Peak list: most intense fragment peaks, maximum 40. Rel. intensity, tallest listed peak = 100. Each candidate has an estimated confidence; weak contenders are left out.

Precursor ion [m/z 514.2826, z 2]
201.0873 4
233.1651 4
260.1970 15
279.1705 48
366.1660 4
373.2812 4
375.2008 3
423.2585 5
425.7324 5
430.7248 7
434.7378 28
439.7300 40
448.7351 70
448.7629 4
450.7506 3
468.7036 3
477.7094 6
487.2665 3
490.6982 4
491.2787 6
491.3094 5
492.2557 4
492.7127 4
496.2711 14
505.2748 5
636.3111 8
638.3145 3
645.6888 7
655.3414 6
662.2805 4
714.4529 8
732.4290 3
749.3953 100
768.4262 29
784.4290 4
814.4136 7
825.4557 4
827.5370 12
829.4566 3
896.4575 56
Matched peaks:
279.1705,y2
375.2008,b7 2+
439.7300,b8-H2O 2+
448.7351,b8 2+
492.2557,b4
505.2748,parent-H2O 2+
636.3111,b6
749.3953,b7
784.4290,y7
896.4575,b8
ID: SRFTGSIFI (secure)
Error: +0.8 ppm
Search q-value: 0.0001
Probably mixed in: AEINNIIKI/2 at m/z 514.31, with b2 201.0873, y2 260.1970, y3 373.2812, b6 655.3414, y6 714.4529, b7 768.4262, y7 827.5370

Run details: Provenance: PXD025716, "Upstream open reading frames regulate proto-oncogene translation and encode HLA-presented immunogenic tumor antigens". The sample material stems from Homo sapiens. Experimental condition: material: CD34-enriched hematopoietic progenitor cells from mobilized blood; clinical group: benign (no hematological malignancy); extract: HLA class I peptides (W6/32 immunoaffinity); method: nano-LC-MS/MS, Orbitrap Fusion Lumos, CID, positive. Protease: none. Peptides were fragmented with CID.